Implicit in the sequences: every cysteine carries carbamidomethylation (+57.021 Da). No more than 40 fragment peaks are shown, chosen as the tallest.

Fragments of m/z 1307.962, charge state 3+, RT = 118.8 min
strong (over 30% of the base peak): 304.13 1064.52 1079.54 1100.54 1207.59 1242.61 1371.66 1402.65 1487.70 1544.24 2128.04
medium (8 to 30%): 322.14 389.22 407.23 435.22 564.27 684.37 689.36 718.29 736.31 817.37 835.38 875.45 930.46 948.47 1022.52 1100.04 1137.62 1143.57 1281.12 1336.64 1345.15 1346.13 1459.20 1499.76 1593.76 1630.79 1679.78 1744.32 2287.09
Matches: {"YTGLEGDVLGIDQFGASAPGETIMKEYGFSVSNVVDR": "confident"}
Mods: none; Theoretical neutral mass: 3920.8778 Da; Explained intensity: 92%; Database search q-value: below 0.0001; Protein's organism: Bacillus atrophaeus; Neutral mass: 3920.864 Da
Peak labels: 304.13 b3-H2O | 322.14 b3 | 389.22 y3 | 407.23 a4 | 435.22 b4 | 564.27 b5 | 689.36 y6 | 718.29 b7-H2O | 736.31 b7 | 817.37 b8-H2O | 835.38 b8 | 875.45 y8 | 930.46 b9-H2O | 948.47 b9 | 1022.52 y9 | 1064.52 y19++ | 1079.54 y10 | 1100.04 y20++ | 1100.54 b11-H2O | 1143.57 y21++ | 1207.59 y23++ | 1242.61 y11 | 1281.12 y24++ | 1336.64 y25-NH3++ | 1345.15 y25++ | 1371.66 y12 | 1402.65 y26++ | 1459.20 y27++ | 1487.70 y28++ | 1499.76 y13 | 1544.24 y29++ | 1593.76 y30++ | 1630.79 y14 | 1744.32 y33++ | 2128.04 y19

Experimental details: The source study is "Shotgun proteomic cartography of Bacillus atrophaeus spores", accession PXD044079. The sample comes from Bacillus atrophaeus ATCC 9372. Protease used: trypsin. Which instrument? Q Exactive HF.